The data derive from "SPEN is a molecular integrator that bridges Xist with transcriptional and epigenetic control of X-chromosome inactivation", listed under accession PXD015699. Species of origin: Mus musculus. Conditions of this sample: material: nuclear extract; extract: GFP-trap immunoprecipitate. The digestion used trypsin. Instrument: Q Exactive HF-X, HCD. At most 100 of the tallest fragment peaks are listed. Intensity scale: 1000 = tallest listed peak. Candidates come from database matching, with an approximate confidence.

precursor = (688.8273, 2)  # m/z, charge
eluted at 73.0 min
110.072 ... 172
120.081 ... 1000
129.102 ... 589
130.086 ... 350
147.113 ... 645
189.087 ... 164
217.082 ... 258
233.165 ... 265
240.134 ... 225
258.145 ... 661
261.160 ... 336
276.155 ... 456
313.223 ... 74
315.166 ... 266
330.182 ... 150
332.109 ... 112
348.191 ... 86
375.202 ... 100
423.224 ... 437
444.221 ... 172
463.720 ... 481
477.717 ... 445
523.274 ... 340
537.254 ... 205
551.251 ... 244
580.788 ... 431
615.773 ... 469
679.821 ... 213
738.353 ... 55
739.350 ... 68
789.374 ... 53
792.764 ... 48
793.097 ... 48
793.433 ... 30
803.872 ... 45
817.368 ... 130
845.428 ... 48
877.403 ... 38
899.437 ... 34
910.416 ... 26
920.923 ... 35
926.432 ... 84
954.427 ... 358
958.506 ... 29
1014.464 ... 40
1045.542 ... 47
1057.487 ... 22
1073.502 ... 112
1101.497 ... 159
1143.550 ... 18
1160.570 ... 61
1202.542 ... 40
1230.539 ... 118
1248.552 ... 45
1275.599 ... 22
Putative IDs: {"TDDSLREHFEK": "confident, 99%"}
Mods: none
Precursor error: +2.4 ppm
Matched intensity: 74%
Backbone bonds with an ion: 9 of 10
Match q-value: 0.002
Measured neutral mass: 1375.640 Da
Order not fixed by the main ion series: R6-E7
Interpreted peaks: 110.072 (Imm-H), 120.081 (Imm-F), 129.102 (y1-H2O), 130.086 (y1-NH3), 147.113 (y1), 189.087 (a2), 217.082 (b2), 258.145 (y2-H2O), 276.155 (y2), 332.109 (b3), 423.224 (y3), 477.717 (b8++), 523.274 (y8++), 551.251 (b9++), 580.788 (y9++), 615.773 (b10++), 679.821 (parent-H2O++), 789.374 (a7), 817.368 (b7), 845.428 (y6), 926.432 (a8), 954.427 (b8), 958.506 (y7), 1045.542 (y8), 1073.502 (a9), 1101.497 (b9), 1143.550 (y9-NH3), 1160.570 (y9), 1202.542 (a10), 1230.539 (b10), 1275.599 (y10)